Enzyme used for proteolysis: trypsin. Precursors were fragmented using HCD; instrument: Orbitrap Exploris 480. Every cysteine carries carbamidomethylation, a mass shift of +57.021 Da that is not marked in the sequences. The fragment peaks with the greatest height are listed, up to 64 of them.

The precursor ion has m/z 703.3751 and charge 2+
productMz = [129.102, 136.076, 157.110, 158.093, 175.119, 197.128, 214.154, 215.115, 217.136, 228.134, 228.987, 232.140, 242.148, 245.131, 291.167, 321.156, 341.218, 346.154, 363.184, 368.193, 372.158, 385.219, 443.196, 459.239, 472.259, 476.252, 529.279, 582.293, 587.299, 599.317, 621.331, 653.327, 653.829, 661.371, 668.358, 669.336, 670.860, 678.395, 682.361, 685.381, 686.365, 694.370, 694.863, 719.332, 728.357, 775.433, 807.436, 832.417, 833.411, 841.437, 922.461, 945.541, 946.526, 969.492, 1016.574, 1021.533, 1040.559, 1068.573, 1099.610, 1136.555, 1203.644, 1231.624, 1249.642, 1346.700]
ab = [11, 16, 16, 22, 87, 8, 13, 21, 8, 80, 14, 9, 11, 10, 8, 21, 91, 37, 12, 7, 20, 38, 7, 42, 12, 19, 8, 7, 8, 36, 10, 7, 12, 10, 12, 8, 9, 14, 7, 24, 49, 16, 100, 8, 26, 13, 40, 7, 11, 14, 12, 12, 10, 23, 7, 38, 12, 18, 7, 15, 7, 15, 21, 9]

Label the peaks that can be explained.
136.076 imm Y
157.110 y_1-H2O
158.093 y_1-NH3
175.119 y_1
214.154 IQ-CO internal
228.134 QV internal
242.148 IQ internal
321.156 y_2-NH3
341.218 IQV internal
368.193 b_3-NH3
385.219 b_3
476.252 b_8-H2O(2+)
582.293 b_5-NH3
599.317 b_5
661.371 y_5-NH3
678.395 y_5
694.370 precursor-H2O(2+)
694.863 precursor-NH3(2+)
728.357 b_6
807.436 y_6
841.437 b_7
922.461 y_7
969.492 b_8
1021.533 y_8
1068.573 b_9
1136.555 y_9
1203.644 a_10
1231.624 b_10
1249.642 y_10

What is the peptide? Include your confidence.
RLDVDEIQVYR
Confidence: very high

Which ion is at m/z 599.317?
At m/z 599.317 the ion is b_5, which denotes the first 5 residues (RLDVD), charge 1+.

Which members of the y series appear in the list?
y1, y5, y6, y7, y8, y9 and y10.

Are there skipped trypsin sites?
1 missed: after R1.

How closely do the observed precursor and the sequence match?
m/z (calc) = 703.3753; error = -0.3 ppm.